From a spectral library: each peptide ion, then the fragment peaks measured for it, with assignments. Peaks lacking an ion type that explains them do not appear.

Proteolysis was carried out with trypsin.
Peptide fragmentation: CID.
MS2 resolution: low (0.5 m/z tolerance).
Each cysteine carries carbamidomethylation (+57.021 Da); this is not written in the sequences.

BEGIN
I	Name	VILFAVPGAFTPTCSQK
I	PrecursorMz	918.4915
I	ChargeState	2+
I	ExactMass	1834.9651
x=544.27 y=15 (b5)
x=545.23 y=7 (b5 iso1)
x=615.33 y=10 (a6)
x=643.33 y=66 (b6)
x=644.25 y=31 (b6 iso1)
x=720.23 y=13 (y6)
x=721.25 y=5 (y6 iso1)
x=722.27 y=5 (b7-H2O)
x=740.40 y=3 (b7)
x=821.24 y=12 (y7)
x=822.19 y=7 (y7 iso1)
x=868.40 y=9 (b9)
x=968.27 y=15 (y8)
x=969.33 y=8 (y8 iso1)
x=1015.45 y=10 (b10)
x=1016.53 y=5 (b10 iso1)
x=1116.55 y=7 (b11)
x=1117.51 y=6 (b11 iso1)
x=1193.40 y=100 (y11)
x=1194.38 y=86 (y11 iso1)
x=1292.45 y=7 (y12)
x=1293.36 y=6 (y12 iso1)
END
Confidence: high